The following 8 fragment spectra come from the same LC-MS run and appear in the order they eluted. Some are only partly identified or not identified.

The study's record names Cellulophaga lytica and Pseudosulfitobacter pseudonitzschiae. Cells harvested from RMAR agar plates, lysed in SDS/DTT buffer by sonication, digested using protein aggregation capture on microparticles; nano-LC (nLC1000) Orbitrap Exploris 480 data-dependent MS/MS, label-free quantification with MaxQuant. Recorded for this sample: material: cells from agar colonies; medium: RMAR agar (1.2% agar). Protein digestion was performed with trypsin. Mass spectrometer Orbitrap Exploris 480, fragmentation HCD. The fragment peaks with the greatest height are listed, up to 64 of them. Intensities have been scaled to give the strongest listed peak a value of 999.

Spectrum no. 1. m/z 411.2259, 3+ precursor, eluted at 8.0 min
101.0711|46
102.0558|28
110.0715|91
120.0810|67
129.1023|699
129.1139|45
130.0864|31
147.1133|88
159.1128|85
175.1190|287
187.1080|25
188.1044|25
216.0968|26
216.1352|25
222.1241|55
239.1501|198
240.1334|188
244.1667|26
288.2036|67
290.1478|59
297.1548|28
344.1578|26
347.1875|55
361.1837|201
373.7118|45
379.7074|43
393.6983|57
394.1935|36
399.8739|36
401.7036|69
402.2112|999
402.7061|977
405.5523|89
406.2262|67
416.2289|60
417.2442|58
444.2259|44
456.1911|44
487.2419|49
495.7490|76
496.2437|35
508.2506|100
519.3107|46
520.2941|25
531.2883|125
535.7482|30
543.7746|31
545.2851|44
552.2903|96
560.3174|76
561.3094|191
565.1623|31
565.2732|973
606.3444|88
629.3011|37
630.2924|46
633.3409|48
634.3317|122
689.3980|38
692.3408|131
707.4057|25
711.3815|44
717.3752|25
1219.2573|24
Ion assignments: 175.1190 is y1 +R, 288.2036 is y2 +I, 417.2442 is y3 +E, 531.2883 is y4 +N, 373.7118 is y6 2+ +SK, 495.7490 is y8 2+ +DE, 552.2903 is y9 2+ +I, 543.7746 is y9-NH3 2+, 405.5523 is precursor-NH3 3+, 102.0558 is Imm-E, 129.1139 is Imm-R
Best match: KIDESKNEIR
Probability correct: 90%
Mods: none; Matched intensity: 12%; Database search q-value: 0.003; From protein: Chromosome segregation protein (Celly_2408, F0RHF9)

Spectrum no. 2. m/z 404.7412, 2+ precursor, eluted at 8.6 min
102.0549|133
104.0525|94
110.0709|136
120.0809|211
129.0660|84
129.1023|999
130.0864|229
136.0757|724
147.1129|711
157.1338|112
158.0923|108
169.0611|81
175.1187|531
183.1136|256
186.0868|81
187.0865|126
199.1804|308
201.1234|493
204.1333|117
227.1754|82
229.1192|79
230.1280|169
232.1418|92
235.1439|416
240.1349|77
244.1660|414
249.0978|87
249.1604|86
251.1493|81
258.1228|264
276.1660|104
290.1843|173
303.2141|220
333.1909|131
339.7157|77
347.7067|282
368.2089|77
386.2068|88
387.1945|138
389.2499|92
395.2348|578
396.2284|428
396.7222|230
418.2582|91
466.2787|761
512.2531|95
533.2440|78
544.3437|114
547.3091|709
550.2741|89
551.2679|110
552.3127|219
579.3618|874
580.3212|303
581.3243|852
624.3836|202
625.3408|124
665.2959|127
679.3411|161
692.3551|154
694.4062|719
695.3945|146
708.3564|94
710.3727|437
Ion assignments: -
Best match: not identified

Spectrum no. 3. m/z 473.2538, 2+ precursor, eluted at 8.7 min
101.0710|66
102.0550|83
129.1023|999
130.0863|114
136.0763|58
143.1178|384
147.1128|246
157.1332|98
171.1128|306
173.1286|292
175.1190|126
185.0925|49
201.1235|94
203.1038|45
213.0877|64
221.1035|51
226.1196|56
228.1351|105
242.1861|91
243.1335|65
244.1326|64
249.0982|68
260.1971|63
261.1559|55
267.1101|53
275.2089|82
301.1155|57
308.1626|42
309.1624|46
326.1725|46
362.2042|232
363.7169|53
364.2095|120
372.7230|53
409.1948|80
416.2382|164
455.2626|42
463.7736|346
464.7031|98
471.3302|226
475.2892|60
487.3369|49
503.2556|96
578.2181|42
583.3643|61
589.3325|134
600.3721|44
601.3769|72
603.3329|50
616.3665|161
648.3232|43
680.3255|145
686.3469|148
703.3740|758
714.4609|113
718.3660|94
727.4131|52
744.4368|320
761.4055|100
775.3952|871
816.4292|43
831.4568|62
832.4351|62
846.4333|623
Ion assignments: 147.1128 is y1 +K, 775.3952 is y7, 846.4333 is y8 +A, 171.1128 is b2 +VA, 228.1351 is b3 +G, 129.1023 is y1-H2O, 130.0863 is y1-NH3, 143.1178 is a2, 101.0710 is Imm-Q
Best match: VAGSDLQQK
Probability correct: 60%

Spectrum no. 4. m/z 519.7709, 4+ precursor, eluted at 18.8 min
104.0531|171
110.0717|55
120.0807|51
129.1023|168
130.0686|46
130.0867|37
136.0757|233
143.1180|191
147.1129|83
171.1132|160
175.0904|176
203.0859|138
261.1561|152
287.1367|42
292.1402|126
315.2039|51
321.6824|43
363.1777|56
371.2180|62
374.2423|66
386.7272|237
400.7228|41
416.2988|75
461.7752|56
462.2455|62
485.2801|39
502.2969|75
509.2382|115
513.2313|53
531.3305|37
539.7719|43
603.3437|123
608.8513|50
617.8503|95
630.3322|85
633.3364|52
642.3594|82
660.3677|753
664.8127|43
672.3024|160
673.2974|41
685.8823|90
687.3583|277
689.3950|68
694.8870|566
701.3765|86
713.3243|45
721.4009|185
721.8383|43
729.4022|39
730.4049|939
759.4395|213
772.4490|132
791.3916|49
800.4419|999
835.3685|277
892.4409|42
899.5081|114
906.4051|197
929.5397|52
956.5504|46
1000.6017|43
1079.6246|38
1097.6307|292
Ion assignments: -
Best match: unidentified
Part of the spectrum fits: VAGPHPAGLVGTQINK [z=3] - 147.1129 is y1, 171.1132 is b2, 261.1561 is y2, 374.2423 is y3, 462.2455 is b5, 502.2969 is y4, 603.3437 is y5, 630.3322 is b7, 660.3677 is y6, 687.3583 is b8, 759.4395 is y7, 800.4419 is b9, 899.5081 is b10, 929.5397 is y9, 1097.6307 is y11

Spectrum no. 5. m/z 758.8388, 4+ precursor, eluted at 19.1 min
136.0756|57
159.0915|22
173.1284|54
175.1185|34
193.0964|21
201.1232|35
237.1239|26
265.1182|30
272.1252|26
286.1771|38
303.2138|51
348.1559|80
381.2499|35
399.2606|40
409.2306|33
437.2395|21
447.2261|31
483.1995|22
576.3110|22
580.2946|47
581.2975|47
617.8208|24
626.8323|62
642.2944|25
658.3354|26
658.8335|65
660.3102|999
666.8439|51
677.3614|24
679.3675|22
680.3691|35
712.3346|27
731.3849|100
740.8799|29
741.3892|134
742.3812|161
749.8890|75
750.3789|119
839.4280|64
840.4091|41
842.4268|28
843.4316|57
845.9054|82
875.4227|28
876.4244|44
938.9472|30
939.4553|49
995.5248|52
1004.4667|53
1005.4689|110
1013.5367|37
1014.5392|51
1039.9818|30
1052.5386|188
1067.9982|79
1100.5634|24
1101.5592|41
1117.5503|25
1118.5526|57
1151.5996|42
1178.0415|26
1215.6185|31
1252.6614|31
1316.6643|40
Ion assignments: -
Best match: unassigned

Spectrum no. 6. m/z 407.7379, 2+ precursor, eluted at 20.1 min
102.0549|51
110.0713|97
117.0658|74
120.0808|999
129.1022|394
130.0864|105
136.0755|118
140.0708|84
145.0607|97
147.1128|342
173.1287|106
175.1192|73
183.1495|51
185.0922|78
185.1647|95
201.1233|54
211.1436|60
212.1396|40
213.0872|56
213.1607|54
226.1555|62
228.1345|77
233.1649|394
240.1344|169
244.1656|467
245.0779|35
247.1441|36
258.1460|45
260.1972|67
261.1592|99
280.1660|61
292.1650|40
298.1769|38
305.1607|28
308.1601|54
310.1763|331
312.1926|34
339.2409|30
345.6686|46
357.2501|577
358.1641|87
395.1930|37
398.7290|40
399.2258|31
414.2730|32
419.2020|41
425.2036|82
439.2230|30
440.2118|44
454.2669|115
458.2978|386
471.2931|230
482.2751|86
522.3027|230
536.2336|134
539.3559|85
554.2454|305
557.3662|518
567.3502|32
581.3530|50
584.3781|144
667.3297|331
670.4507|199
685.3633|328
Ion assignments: 147.1128 is y1 +K, 244.1656 is y2 +P, 357.2501 is y3 +L, 471.2931 is y4 +N, 584.3781 is y5 +I, 129.1022 is y1-H2O, 130.0864 is y1-NH3, 226.1555 is y2-H2O, 339.2409 is y3-H2O, 454.2669 is y4-NH3, 567.3502 is y5-NH3, 213.0872 is b2-H2O, 440.2118 is b4-H2O, 102.0549 is a1, 398.7290 is precursor-H2O 2+, 399.2258 is precursor-NH3 2+
Best match: ETINLPK
Probability correct: 95%
Mods: none; Matched intensity: 29%; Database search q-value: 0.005; From protein: histidine kinase (Celly_1239, F0RGN8)

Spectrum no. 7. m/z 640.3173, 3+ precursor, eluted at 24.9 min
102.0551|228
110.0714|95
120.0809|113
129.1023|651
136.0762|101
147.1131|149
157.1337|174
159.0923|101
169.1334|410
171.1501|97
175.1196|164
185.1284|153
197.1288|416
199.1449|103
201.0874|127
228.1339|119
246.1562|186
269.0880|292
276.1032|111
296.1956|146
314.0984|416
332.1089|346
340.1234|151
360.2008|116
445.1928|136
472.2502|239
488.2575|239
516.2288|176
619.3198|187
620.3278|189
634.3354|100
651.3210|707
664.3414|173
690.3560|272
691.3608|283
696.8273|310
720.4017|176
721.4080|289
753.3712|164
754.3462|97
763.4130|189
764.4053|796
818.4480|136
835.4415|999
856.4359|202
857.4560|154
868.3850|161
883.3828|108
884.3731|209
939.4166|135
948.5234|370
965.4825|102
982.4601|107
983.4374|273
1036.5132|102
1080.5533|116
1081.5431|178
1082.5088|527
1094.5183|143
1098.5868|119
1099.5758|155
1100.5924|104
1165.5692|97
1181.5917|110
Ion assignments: 147.1131 is y1 +K, 856.4359 is y7, 696.8273 is y12 2+, 753.3712 is y13 2+ +I, 228.1339 is b2 +IN, 129.1023 is y1-H2O, 110.0714 is Imm-H, 136.0762 is Imm-Y, 159.0923 is Imm-W
Best match: INWIASNYTHNTQQTK
Probability correct: 55%

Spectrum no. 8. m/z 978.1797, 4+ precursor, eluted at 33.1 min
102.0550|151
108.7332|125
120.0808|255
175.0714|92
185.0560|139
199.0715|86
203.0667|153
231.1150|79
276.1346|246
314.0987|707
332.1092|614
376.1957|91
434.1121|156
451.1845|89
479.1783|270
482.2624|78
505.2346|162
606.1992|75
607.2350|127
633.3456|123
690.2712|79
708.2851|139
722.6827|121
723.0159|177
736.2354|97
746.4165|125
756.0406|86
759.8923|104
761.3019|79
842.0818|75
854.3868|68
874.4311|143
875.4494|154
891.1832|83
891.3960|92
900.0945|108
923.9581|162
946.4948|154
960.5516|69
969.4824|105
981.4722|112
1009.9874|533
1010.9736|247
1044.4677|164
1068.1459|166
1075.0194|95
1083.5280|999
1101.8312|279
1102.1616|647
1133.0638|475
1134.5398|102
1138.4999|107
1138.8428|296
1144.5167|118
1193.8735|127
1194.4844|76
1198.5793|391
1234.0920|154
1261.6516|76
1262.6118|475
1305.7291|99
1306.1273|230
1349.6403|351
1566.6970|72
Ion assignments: -
Best match: unassigned